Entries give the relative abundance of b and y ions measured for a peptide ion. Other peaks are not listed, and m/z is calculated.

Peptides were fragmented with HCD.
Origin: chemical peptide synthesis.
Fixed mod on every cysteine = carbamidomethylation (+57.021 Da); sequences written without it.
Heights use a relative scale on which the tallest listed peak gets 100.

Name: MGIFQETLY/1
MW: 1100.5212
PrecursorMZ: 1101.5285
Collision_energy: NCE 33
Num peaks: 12
182.081 4 y1
189.069 33 b2
295.165 8 y2
302.153 100 b3
396.213 2 y3
449.222 22 b4
525.255 2 y4
577.280 15 b5
653.314 2 y5
706.323 10 b6
807.371 9 b7
920.455 1 b8

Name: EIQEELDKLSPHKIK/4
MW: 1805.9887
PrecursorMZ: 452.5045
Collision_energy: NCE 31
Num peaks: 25
147.113 46 y1
243.134 9 b2
260.197 33 y2
263.179 13 y4²⁺
311.705 65 y5²⁺
317.543 4 y8³⁺
355.221 26 y6²⁺
355.885 7 y9³⁺
388.292 37 y3
393.580 20 y10³⁺
411.763 13 y7²⁺
436.594 11 y11³⁺
475.811 52 y8²⁺
479.608 4 y12³⁺
522.295 7 y13³⁺
525.351 43 y4
533.324 65 y9²⁺
589.866 52 y10²⁺
622.404 100 y5
654.388 35 y11²⁺
709.436 59 y6
718.909 13 y12²⁺
822.520 31 y7
950.615 4 y8
1065.641 4 y9

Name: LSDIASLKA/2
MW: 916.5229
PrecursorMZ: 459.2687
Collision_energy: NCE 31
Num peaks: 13
201.123 68 b2
218.150 62 y2
316.150 56 b3
331.234 21 y3
418.266 32 y4
429.234 2 b4
489.303 56 y5
500.271 3 b5
587.304 7 b6
602.387 29 y6
700.388 3 b7
717.414 58 y7
804.446 100 y8

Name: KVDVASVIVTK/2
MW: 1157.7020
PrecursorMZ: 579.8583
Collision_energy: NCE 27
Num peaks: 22
147.113 23 y1
228.171 32 b2
248.160 70 y2
343.198 28 b3
347.229 30 y3
406.747 7 b8²⁺
442.266 16 b4
456.282 5 b9²⁺
460.313 16 y4
506.806 7 b10²⁺
513.303 9 b5
559.381 5 y5
600.335 4 b6
646.413 21 y6
699.404 18 b7
717.451 40 y7
812.488 25 b8
816.519 23 y8
911.556 23 b9
931.546 100 y9
1012.604 9 b10
1030.614 54 y10

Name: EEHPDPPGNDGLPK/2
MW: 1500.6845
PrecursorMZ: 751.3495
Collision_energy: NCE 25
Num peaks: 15
244.166 43 y2
396.151 48 b3
414.271 10 y4
447.738 6 y9²⁺
553.777 3 y11²⁺
608.231 52 b5
622.307 28 y12²⁺
686.828 5 y13²⁺
797.415 4 y8
894.468 100 y9
1009.495 3 y10
1088.428 6 b10
1106.548 44 y11
1145.449 3 b11
1258.533 25 b12